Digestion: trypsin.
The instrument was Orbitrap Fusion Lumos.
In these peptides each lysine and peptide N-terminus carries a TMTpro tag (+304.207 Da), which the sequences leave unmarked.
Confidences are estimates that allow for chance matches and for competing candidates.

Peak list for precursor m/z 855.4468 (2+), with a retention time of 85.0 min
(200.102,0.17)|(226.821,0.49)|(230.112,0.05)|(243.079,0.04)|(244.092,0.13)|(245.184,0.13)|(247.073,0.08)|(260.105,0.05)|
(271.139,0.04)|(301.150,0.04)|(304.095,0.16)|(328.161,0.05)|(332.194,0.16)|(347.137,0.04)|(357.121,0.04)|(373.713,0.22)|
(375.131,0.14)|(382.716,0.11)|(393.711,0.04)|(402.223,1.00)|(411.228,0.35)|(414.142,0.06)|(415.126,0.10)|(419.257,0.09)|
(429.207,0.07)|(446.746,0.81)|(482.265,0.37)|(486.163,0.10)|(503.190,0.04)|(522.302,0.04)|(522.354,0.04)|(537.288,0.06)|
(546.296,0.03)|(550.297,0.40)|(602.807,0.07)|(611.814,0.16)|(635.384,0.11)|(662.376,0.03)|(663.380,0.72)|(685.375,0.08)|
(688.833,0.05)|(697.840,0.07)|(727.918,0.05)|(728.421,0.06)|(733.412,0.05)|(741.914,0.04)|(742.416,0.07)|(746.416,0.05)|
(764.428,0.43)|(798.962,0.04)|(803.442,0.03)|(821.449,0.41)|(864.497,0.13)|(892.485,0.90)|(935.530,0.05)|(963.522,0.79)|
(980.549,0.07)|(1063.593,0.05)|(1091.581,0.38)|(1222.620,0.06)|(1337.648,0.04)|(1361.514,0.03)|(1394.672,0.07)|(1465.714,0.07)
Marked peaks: 200.10 = internal AQ | 230.11 = internal TGA | 244.09 = internal DGA | 245.18 = y2+ | 247.07 = internal MD | 260.11 = internal QM | 271.14 = internal AAQ | 301.15 = internal TGAA | 304.10 = internal MDG | 328.16 = internal GAAQ | 375.13 = internal QMD | 419.26 = b1+ | 522.30 = a2+ | 550.30 = b2+ | 635.38 = a3+ | 663.38 = b3+ | 746.42 = b4-H2O+ | 764.43 = b4+ | 803.44 = b5-H2O+ | 821.45 = b5+ | 892.49 = b6+ | 935.53 = a7+ | 963.52 = b7+ | 1091.58 = b8+ | 1222.62 = b9+ | 1337.65 = b10+ | 1394.67 = b11+ | 1465.71 = b12+
Possible peptides: {"NMITGAAQMDGAIL": 0.99}
Molecular formula: C66[13C]7H125N17[15N]2O23S2
Precursor error: -1.3 ppm
Intensity explained: 52%
Bonds covered: 12 of 13
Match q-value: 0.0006
Protein: Elongation factor Tu (tuf, Q6MJ00)
Protein positions: 91-104
Organism: Bdellovibrio bacteriovorus
Precursor neutral mass: 1708.879 Da
Residues the ladder does not order: none